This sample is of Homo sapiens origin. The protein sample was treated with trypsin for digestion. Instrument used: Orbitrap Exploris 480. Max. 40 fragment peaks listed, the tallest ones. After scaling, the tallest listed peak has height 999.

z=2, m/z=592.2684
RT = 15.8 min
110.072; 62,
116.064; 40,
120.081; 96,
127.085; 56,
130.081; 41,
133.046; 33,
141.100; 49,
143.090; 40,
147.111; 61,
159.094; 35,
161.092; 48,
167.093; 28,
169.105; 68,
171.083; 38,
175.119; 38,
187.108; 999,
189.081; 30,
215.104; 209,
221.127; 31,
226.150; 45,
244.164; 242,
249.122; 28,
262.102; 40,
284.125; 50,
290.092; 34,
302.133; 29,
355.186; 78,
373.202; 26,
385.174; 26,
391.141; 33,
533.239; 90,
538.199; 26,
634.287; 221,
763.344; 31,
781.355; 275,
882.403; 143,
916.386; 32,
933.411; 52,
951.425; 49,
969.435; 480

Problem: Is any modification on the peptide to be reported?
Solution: Yes, the peptide is modified: carbamidomethylation on C7.

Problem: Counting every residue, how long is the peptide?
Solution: Residue count: 10.

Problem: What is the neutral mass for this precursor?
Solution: M = (m/z − 1.00728) × 2 = 1182.522 Da.

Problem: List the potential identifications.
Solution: DVSTFTC[+57.0215]EPK
Conf.: very strong, 99%

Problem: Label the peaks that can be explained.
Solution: 120.081 is imm. F, 147.111 is y1, 187.108 is a2, 215.104 is b2, 221.127 is TF-28 internal, 244.164 is y2, 249.122 is TF internal, 284.125 is b3-18, 302.133 is b3, 373.202 is y3, 385.174 is b4-18, 533.239 is y4, 538.199 is FTC[+57.0215]E internal, 634.287 is y5, 763.344 is y6-18, 781.355 is y6, 882.403 is y7, 951.425 is y8-18, 969.435 is y8

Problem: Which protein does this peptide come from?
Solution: Pregnancy-specific beta-1-glycoprotein 7 (PSG7, Q13046), residues 256 to 265.

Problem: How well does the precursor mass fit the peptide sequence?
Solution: Calculated m/z 592.2686 implies an error of -0.4 ppm.